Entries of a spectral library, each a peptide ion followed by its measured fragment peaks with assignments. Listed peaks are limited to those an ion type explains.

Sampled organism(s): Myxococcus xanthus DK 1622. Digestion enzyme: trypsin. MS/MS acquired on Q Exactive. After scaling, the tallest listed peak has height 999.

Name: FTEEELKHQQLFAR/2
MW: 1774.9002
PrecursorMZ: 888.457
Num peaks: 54
158.093 16 y1-NH3
175.119 240 y1
221.128 114 a2
231.112 122 b2-H2O
241.081 22 EE-H2O internal
242.185 57 LK internal
243.133 17 EL internal
246.156 86 y2
249.123 115 b2
259.092 133 EE internal
354.166 13 EEL-H2O internal
360.152 127 b3-H2O
370.124 62 EEE-H2O internal
372.177 44 EEL internal
378.166 62 b3
388.135 120 EEE internal
393.224 131 y3
450.247 56 y7++
489.191 124 b4-H2O
501.220 17 EEEL internal
506.305 91 y4
507.208 109 b4
514.292 23 y8++
570.834 66 y9++
608.254 19 a5
618.238 62 b5-H2O
626.353 55 y10-H2O++
634.367 182 y5
636.251 159 b5
690.874 18 y11-H2O++
699.878 109 y11++
721.339 24 a6
731.323 72 b6-H2O
745.397 26 y6-NH3
749.336 71 b6
755.391 25 y12-H2O++
762.426 384 y6
764.395 133 y12++
814.931 93 y13++
877.432 20 b7
879.454 132 precursor-H2O++
879.950 255 precursor-NH3++
882.457 47 y7-NH3
899.484 999 y7
996.479 200 b8-H2O
1010.553 21 y8-NH3
1027.580 430 y8
1140.664 225 y9
1142.551 25 b9
1269.710 124 y10
1383.685 45 b11
1398.755 82 y11
1527.786 72 y12
1601.788 19 b13
Confidence: confident

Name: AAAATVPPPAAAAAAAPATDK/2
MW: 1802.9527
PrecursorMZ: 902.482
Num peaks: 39
129.102 23 y1-H2O
143.081 29 b2
147.113 41 y1
169.097 41 PA internal
195.113 33 PP internal
197.128 30 VP internal
214.118 95 b3
240.133 24 PAA internal
244.130 21 y2-H2O
257.160 25 a4
285.155 54 b4
311.171 22 PAAA internal
315.166 29 AAAT internal
343.199 29 AATV internal
363.201 28 PPPA internal
368.192 280 b5-H2O
369.213 33 ATVP internal
386.201 82 b5
434.239 28 PPPAA internal
457.273 54 a6
467.261 310 b6-H2O
485.271 53 b6
505.276 28 PPPAAA internal
531.276 100 y5
563.299 33 y13++
602.313 19 y6
611.824 164 y14++
655.340 140 y7-H2O
660.351 459 y15++
673.352 28 y7
744.388 35 y8
815.423 31 y9
868.459 30 y10-H2O
886.463 31 y10
1125.590 97 y13
1222.643 105 y14
1301.684 32 y15-H2O
1319.695 999 y15
1418.767 23 y16
Confidence: confident

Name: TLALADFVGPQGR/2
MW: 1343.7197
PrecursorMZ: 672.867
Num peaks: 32
101.072 137 Imm-Q
112.087 31 Imm-R-NH3
120.081 405 Imm-F
155.081 32 GP internal
157.134 155 LA-CO internal
158.092 34 y1-NH3
175.119 340 y1
185.129 274 LA internal
187.144 999 a2
197.129 98 b2-H2O
215.139 896 b2
232.141 82 y2
256.166 40 ALA internal
268.166 100 b3-H2O
286.176 761 b3
300.156 92 LAD internal
334.140 29 ADF internal
360.197 32 y3
371.194 85 ALAD internal
371.266 33 a4
381.249 31 b4-H2O
399.264 50 b4
457.253 180 y4
497.245 64 y5-NH3
514.273 660 y5
567.316 31 b6-H2O
613.341 243 y6
760.410 427 y7
875.438 442 y8
946.474 540 y9
1059.558 229 y10
1130.593 353 y11
Confidence: confident

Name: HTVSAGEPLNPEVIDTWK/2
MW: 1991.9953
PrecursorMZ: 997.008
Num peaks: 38
147.113 165 y1
159.092 204 Imm-W
211.119 137 a2
221.103 83 b2-H2O
239.114 999 b2
312.155 196 IDT-H2O internal
320.172 124 b3-H2O
325.187 152 PLN internal
326.171 83 PEV internal
330.166 908 IDT internal
333.193 253 y2
338.182 172 b3
407.201 113 b4-H2O
425.211 114 b4
434.240 442 y3
478.240 192 b5-H2O
549.271 337 y4
553.275 94 b6
554.282 120 PEVID internal
654.324 125 a7
662.354 273 y5
664.304 244 b7-H2O
682.316 669 b7
714.369 290 b14-NH3++
761.427 123 y6
987.514 607 y8
987.997 415 precursor-H2O++
988.500 554 precursor-NH3++
1006.498 435 b10
1101.554 165 y9
1232.576 121 b12
1311.696 764 y11
1331.653 153 b13
1444.718 105 b14
1497.752 233 y13
1568.795 125 y14
1655.832 252 y15
1754.906 339 y16
Confidence: confident

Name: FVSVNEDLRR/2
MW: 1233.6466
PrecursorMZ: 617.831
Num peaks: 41
86.097 189 Imm-L/I
112.087 144 Imm-R-NH3
120.081 822 Imm-F
157.108 22 y1-H2O
158.093 41 y1-NH3
159.113 116 VS-CO internal
175.119 690 y1
187.107 101 VS internal
216.097 17 NE-CO internal
219.149 999 a2
244.093 44 NE internal
247.144 384 b2
316.165 173 b3-H2O
334.176 202 b3
344.691 47 y5++
359.120 46 NED internal
393.201 17 y6-NH3++
401.713 47 y6++
415.235 47 b4-H2O
427.280 55 y3-NH3
444.304 262 y3
451.245 69 y7++
485.758 19 y8-H2O++
486.247 19 y8-NH3++
494.762 343 y8++
542.306 74 y4-NH3
544.298 151 y9++
559.333 68 y4
608.825 182 precursor-H2O++
609.320 203 precursor-NH3++
671.344 41 y5-NH3
784.402 45 y6-H2O
785.394 171 y6-NH3
802.411 90 y6
884.461 80 y7-NH3
901.481 42 y7
970.506 89 y8-H2O
971.491 348 y8-NH3
988.514 183 y8
1060.544 124 b9
1087.581 17 y9
Confidence: confident